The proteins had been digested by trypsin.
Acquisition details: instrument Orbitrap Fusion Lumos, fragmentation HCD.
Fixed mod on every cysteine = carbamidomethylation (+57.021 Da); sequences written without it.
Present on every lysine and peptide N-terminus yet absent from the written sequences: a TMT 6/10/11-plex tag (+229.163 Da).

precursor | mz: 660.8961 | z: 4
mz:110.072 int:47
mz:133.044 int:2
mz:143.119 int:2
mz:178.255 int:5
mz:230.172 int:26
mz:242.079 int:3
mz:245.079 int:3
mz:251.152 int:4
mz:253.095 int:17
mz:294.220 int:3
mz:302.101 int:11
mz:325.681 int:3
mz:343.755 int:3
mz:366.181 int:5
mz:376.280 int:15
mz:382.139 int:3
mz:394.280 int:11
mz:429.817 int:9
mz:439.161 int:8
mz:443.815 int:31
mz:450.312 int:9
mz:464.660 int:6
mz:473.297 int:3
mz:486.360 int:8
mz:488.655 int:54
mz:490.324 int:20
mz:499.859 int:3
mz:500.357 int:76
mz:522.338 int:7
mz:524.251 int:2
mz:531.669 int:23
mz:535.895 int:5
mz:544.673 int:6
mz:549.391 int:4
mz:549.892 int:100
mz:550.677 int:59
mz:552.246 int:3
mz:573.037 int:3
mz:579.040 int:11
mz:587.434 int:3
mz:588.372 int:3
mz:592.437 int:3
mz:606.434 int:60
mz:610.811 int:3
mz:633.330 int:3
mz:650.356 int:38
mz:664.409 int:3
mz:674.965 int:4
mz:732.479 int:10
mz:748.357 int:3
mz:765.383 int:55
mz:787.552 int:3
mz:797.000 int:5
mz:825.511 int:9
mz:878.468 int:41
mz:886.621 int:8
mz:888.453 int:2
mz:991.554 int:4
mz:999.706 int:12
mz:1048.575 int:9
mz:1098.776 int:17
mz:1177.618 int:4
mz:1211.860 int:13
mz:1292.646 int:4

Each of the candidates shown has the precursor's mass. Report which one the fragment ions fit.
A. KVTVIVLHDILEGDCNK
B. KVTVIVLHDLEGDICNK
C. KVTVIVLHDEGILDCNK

Answer: C, KVTVIVLHDEGILDCNK. Matched fragment ions of the b and y series: 25 for A, 26 for B and 33 for C.

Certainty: firm
Identified fragments:
y1 376.280
y2 490.324
y3 650.356
y3 2+ 325.681
y4 765.383
y5 878.468
y6 991.554
y7 1048.575
y8 1177.618
y9 1292.646
b1 587.434
b1 2+ 294.220
b2 2+ 343.755
b3 787.552
b3 2+ 394.280
b4 886.621
b4 2+ 443.815
b5 999.706
b5 2+ 500.357
b6 1098.776
b6 2+ 549.892
b7 1211.860
b7 2+ 606.434
b8 2+ 674.965
b8 3+ 450.312
b9 2+ 732.479
b9 3+ 488.655
b10 2+ 797.000
b10 3+ 531.669
b11 2+ 825.511
b11 3+ 550.677
b12 3+ 588.372
b14 3+ 664.409
y2-NH3 473.297
y3-NH3 633.330
y4-NH3 748.357
int(DE) 245.079
int(LH) 251.152
int(HD) 253.095
int(DEG) 302.101
int(LHD) 366.181
int(HDE) 382.139
int(HDEG) 439.161
imm. H 110.072
imm. C(cam) 133.044
tag ion 230.172